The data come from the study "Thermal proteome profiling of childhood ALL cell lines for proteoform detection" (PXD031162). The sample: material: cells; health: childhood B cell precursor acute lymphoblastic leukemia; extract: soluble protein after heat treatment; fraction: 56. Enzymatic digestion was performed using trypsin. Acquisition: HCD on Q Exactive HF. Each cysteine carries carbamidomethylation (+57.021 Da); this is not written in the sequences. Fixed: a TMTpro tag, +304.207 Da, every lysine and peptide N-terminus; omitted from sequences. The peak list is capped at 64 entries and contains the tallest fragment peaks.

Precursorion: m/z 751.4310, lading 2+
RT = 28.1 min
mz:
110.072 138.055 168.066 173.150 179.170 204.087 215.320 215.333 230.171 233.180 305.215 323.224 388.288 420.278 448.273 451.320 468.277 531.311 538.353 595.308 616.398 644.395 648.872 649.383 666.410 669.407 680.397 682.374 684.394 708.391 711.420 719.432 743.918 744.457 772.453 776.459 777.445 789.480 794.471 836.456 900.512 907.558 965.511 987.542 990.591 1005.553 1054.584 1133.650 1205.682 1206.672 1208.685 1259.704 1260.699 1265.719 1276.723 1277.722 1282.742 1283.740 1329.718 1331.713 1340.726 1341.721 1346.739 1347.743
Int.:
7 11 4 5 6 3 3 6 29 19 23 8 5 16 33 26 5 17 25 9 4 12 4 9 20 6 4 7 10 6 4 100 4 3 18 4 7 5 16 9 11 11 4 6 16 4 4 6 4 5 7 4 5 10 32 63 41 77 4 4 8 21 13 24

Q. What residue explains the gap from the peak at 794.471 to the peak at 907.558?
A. The two peaks differ by 113.087; this matches leucine or isoleucine (L/I), residue mass 113.084.

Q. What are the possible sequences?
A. E[Methyl]M[Oxidation]LQQSK 90%

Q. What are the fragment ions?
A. 451.32 is y1, 538.35 is y2, 666.41 is y3, 794.47 is y4, 907.56 is y5, 1054.58 is y6, 448.27 is b1, 595.31 is b2, 708.39 is b3, 836.46 is b4, 649.38 is y3-NH3, 776.46 is y4-H2O, 777.45 is y4-NH3, 990.59 is y6-CH4SO, 531.31 is b2-CH4SO, 644.40 is b3-CH4SO, 772.45 is b4-CH4SO, 900.51 is b5-CH4SO, 987.54 is b6-CH4SO, 420.28 is a1, 680.40 is a3, 719.43 is precursor-CH4SO(2+), 305.22 is whole tag

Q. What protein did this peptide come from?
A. Heat shock protein HSP 90-alpha (HSP90AA1, P07900), residues 401 to 407; the same sequence is also encoded elsewhere (other genes: 2).